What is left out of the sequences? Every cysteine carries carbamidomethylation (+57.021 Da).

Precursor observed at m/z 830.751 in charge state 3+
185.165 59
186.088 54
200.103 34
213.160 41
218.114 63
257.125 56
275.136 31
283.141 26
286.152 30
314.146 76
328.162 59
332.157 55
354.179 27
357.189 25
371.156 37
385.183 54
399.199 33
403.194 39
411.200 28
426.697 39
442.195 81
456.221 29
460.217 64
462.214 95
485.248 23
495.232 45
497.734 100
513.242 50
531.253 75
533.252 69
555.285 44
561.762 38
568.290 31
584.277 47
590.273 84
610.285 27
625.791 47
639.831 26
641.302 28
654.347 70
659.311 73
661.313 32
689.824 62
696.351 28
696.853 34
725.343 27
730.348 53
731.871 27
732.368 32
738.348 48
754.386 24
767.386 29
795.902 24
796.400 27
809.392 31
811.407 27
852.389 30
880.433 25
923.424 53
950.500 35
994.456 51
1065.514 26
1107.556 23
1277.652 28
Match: LVPASDAPAGAGGAAAGGAAGAVAGAAGAGGAQ
Confidence in the match: highly likely, 90%
Monoisotopic mass: 2489.2259 Da
Explained intensity: 39%
Bond coverage: 12 of 32
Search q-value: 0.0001
Taxon: Chlamydomonas reinhardtii
Neutral mass: 2489.231 Da
Order not shown by the fragments: L1-V2, P3-A7, P8-A11, G12-A16, G17-V23, G25-A26, A32-Q33
Ions assigned:
m/z 185.165: a2
m/z 186.088: internal GAG
m/z 200.103: y2-H2O
m/z 213.160: b2
m/z 218.114: y2
m/z 257.125: y3-H2O
m/z 275.136: y3
m/z 314.146: y4-H2O
m/z 332.157: y4
m/z 354.179: internal PAGAG
m/z 371.156: internal PASD
m/z 403.194: y5
m/z 411.200: internal PAGAGG
m/z 442.195: internal PASDA
m/z 460.217: y6
m/z 531.253: y7
m/z 654.347: b7
m/z 659.311: y9
m/z 730.348: y10
m/z 950.500: b11
m/z 1277.652: b16

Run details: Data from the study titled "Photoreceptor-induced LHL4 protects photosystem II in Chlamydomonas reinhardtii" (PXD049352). The sample comes from Chlamydomonas reinhardtii. The study examines how the LHC-like protein LHL4, induced by UV-B and blue light photoreceptor signalling in Chlamydomonas reinhardtii, protects photosystem II under light stress. Crosslinking mass spectrometry was applied to LHL4-containing blue native gel bands from thylakoids to map its interaction with monomeric photosystem II core complexes. Proteins were cut into peptides with trypsin. The measurements were made on Orbitrap Exploris 480.